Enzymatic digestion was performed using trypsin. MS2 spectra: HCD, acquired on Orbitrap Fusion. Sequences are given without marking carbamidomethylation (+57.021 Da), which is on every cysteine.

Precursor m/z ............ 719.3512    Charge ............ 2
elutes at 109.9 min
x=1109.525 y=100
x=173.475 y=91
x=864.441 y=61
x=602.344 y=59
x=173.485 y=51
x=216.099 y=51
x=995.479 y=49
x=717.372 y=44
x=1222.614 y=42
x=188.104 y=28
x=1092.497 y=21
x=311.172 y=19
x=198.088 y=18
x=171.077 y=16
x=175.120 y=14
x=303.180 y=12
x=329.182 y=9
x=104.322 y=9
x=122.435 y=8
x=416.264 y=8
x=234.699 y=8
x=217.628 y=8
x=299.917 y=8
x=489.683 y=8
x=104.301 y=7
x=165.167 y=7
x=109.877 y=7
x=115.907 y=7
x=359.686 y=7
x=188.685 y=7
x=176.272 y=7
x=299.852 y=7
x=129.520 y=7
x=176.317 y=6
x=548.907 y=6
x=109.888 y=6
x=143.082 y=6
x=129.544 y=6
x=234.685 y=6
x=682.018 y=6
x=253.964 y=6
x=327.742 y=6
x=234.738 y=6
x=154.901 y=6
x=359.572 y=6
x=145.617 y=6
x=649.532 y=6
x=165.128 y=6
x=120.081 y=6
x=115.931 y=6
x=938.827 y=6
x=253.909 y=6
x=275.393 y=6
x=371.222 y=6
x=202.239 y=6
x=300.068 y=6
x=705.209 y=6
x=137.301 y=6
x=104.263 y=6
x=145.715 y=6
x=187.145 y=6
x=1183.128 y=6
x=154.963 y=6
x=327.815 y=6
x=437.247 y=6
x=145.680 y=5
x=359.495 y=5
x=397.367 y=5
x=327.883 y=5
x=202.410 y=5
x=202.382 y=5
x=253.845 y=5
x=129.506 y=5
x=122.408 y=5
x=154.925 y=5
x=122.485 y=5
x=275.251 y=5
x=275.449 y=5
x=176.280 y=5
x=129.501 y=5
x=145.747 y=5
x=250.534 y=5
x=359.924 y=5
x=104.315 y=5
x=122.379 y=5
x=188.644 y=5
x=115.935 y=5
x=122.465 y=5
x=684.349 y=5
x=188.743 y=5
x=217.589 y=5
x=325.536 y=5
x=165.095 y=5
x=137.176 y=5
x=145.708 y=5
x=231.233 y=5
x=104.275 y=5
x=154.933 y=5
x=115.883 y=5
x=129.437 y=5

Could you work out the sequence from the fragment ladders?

The precursor's neutral mass is 1436.688 Da, given m/z 719.3512 and charge 2+.

y fragments, read from the C-terminus, starting with one water and one proton (19.018):
y1 175.120: +156.102 = R
y2 303.180: +128.060 = Q
y3 416.264: +113.084 = L/I
y4 602.344: +186.080 = W
y5 717.372: +115.028 = D
y6 864.441: +147.069 = F
y7 995.479: +131.038 = M
y8 1109.525: +114.046 = N
y9 1222.614: +113.089 = L/I
Delta (MH+ - last y): 215.08 = a gap, perhaps N + T, or Q + S

b fragments, read from the N-terminus, starting with one proton (1.007):
b2 216.099: +215.092 = a gap, perhaps N + T, or Q + S
b3 329.182: +113.083 = L/I

What the steps support is <gap 215.092>LNMFDWLQR; they leave the rest open. Read L as L or I.

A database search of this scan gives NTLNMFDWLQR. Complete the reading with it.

The gap of 215.092 is NT, calculated 215.091.
Peptide mass: 1436.687 Da (calculated).

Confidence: very high
Identified fragments: immonium F 120.081; y1 175.120; a2 188.104; b2-H2O 198.088; b2 216.099; y2 303.180; b3-H2O 311.172; b3 329.182; y3 416.264; y4 602.344; y5 717.372; y6 864.441; y7 995.479; y8-NH3 1092.497; y8 1109.525; y9 1222.614